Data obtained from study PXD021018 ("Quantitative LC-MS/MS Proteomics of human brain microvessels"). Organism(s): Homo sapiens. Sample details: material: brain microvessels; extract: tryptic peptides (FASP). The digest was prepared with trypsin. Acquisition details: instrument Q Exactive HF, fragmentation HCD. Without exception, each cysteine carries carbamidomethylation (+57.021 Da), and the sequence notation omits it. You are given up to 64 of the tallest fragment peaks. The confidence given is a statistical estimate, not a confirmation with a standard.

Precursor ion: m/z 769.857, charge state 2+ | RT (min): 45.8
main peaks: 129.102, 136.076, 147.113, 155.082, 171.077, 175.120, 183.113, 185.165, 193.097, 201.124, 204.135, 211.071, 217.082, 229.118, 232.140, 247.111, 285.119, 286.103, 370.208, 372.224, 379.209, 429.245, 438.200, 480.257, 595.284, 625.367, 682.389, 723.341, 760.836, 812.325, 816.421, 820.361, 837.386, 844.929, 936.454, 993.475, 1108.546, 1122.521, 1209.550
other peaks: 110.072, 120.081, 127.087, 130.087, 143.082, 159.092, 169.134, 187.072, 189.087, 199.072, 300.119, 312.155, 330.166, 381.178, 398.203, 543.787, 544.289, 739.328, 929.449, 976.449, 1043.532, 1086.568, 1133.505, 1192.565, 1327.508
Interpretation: LDTSEGVNQDTFGR
Est. probability: 99%
PTMs: none
Monoisotopic mass: 1537.7009 Da
Intensity explained: 38%
Species: Homo sapiens
Precursor neutral mass: 1537.699 Da
Peptide ends: one end was not made by the enzyme
Order not shown by the fragments: L1-D2
Peaks accounted for:
| m/z | ion |
|---|---|
| 993.475 | y9 |
| 837.386 | y7 |
| 229.118 | b2 |
| 480.257 | y4 |
| 1122.521 | y10 |
| 936.454 | y8 |
| 1209.550 | y11 |
| 595.284 | y5 |
| 232.140 | y2 |
| 201.124 | a2 |
| 723.341 | y6 |
| 379.209 | y3 |
| 175.120 | y1 |
| 820.361 | y7-NH3 |
| 330.166 | b3 |
| 312.155 | b3-H2O |
| 120.081 | Imm-F |
| 976.449 | y9-NH3 |